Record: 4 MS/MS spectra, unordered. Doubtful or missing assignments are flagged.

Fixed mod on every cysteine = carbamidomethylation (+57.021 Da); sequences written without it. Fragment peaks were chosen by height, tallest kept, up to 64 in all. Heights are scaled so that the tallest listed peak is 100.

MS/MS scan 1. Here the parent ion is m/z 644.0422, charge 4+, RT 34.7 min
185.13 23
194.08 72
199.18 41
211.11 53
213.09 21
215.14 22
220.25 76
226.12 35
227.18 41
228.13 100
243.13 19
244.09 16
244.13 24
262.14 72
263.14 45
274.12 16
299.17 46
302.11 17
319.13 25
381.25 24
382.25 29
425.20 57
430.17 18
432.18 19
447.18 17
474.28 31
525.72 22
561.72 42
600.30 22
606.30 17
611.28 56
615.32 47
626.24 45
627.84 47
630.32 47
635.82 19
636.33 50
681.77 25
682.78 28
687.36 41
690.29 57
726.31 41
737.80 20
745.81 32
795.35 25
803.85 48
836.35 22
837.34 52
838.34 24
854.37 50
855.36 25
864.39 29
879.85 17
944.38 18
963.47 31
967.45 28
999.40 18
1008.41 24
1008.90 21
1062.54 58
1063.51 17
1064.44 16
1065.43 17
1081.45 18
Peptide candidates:
* VQALEEANNDLENKIQDWYDK + a calcium ion in place of two protons (+37.947 Da) (site open) (40%)
* something unlisted (60%)
Interpreted peaks: b_2-17 211.11; b_2 228.13; y_2-18 244.13; y_2 262.14; b_3 299.17; y_3 425.20; internal-QDW 430.17; y_4 611.28; y_5 726.31; b_14-17^2 795.35; b_14^2 803.85; y_6-18 836.35; y_6-17 837.34; y_6 854.37; y_7 967.45; y_16-17^2 1008.41; y_17^2 1081.45

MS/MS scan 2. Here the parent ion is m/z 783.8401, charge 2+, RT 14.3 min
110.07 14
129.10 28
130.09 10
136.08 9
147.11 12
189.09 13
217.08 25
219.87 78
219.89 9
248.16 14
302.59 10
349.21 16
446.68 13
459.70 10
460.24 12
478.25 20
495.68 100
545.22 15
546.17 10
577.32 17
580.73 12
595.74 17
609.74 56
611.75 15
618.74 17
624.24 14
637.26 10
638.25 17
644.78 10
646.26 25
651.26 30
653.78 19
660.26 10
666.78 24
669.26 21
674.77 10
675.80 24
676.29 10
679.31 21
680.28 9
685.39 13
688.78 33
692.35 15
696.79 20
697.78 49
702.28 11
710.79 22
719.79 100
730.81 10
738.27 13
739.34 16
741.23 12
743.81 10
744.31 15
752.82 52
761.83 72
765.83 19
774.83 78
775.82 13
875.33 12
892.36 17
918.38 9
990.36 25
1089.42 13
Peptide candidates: unidentified

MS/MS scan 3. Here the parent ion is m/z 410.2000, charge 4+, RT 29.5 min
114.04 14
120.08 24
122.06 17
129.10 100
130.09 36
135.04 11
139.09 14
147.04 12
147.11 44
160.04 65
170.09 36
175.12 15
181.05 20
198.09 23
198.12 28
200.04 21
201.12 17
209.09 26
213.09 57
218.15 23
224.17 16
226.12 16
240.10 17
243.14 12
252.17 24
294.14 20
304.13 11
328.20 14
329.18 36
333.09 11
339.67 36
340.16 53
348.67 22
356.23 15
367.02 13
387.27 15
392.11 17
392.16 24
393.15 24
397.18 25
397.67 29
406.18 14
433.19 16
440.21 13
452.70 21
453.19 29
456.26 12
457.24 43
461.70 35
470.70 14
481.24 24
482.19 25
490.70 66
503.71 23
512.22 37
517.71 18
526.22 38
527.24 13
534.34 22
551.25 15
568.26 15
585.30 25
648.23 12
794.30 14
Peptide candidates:
* NKLNDLEDALQQAK with a calcium ion in place of two protons (+37.947 Da) (unlocalised) (90%)
Taxon: Homo sapiens
Interpreted peaks: y_1-18 129.10; y_1-17 130.09; y_1 147.11; y_2-17 201.12; y_2 218.15; b_2-17 226.12; b_2 243.14; y_3-18 328.20; y_3-17 329.18; b_3 356.23; y_7-18^2 397.18; y_7-17^2 397.67; y_7^2 406.18; y_4-18 456.26; y_4-17 457.24; y_8-18^2 461.70; y_8^2 470.70; b_8-17^2 482.19; b_8^2 490.70; b_9-17^2 517.71; b_9^2 526.22; y_9^2 527.24; b_5 585.30

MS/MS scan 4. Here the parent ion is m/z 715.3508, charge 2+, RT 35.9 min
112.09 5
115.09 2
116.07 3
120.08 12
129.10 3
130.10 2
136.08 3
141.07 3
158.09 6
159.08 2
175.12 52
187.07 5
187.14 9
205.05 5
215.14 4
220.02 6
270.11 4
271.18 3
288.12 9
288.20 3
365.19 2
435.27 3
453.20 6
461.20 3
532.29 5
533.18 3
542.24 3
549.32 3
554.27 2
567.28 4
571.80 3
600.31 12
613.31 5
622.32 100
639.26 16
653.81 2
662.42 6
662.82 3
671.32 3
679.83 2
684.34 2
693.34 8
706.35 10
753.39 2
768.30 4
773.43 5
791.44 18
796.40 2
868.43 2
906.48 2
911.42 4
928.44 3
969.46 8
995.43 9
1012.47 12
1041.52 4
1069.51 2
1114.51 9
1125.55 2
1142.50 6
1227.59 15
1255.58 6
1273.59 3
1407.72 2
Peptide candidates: no peptide assigned

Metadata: The sample is from Plasmodium falciparum D10. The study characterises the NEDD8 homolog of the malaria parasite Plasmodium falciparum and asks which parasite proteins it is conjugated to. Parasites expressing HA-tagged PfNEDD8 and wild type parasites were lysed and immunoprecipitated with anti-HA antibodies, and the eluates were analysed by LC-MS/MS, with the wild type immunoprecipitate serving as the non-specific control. Recorded for this sample: strain: D10; material: asexual erythrocytic stage parasites (saponin-isolated); treatment: anti-HA immunoprecipitation; medium: RPMI1640-albumax in human erythrocytes; time: asynchronous culture; extract: anti-HA immunoprecipitate, in-gel trypsin digest. The proteins were cleaved with trypsin. Run on Q Exactive HF, fragmented with HCD.